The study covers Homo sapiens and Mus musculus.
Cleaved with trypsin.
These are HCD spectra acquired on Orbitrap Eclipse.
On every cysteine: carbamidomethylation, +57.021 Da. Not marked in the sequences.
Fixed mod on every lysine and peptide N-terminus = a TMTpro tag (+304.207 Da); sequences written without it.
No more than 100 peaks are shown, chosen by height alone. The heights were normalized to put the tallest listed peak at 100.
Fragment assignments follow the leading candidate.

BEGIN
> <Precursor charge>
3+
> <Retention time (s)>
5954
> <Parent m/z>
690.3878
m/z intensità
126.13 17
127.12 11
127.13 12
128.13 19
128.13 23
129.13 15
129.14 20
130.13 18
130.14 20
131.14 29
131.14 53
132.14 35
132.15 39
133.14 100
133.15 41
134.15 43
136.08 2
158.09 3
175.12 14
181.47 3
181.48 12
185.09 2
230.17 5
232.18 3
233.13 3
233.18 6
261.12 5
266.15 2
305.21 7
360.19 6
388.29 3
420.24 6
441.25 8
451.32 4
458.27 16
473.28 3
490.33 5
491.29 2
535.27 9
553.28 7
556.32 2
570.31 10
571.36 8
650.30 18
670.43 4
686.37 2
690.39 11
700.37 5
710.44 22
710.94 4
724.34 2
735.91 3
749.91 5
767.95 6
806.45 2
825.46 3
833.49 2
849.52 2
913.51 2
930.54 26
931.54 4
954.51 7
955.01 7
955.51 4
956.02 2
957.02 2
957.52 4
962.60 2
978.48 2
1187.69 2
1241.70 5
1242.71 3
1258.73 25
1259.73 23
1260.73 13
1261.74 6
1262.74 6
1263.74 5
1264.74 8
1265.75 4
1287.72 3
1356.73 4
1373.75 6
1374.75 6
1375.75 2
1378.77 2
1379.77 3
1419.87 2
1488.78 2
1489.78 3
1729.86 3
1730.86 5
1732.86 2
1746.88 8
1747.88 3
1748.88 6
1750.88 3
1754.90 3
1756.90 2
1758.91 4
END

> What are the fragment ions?
  126.13 reporter ion
  127.12 reporter ion
  127.13 reporter ion
  128.13 reporter ion
  128.13 reporter ion
  129.13 reporter ion
  129.14 reporter ion
  130.13 reporter ion
  130.14 reporter ion
  131.14 reporter ion
  131.14 reporter ion
  132.14 reporter ion
  132.15 reporter ion
  133.14 reporter ion
  133.15 reporter ion
  134.15 reporter ion
  136.08 imm(Y)
  158.09 y1-NH3
  175.12 y1
  185.09 internal-PS
  233.13 internal-PY-CO
  261.12 internal-PY
  305.21 intact tag
  360.19 internal-PYV
  420.24 b1
  441.25 y4-NH3
  458.27 y4
  473.28 internal-PYVL
  490.33 internal-GK
  535.27 b2
  570.31 b5++
  571.36 y5
  650.30 b3
  670.43 y6
  690.39 parent+++
  700.37 b7++
  710.44 y10++
  710.94 y10++ isotope
  749.91 b8++
  767.95 y11++
  806.45 b9++
  825.46 y12++
  833.49 y7
  913.51 y8-NH3
  930.54 y8
  931.54 y8 isotope
  1419.87 y10

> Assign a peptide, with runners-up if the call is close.
DDN(deam)GKPYVLPSVR (99%)

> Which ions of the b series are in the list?
b1, b2, b3, b5, b7, b8 and b9.

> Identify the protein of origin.
Aspartate aminotransferase, mitochondrial (GOT2, P00505, Homo sapiens), residues 69 to 81; it is shared, with other genes numbering 1.

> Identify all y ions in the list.
y1, y4, y5, y6, y7, y8, y10, y11 and y12.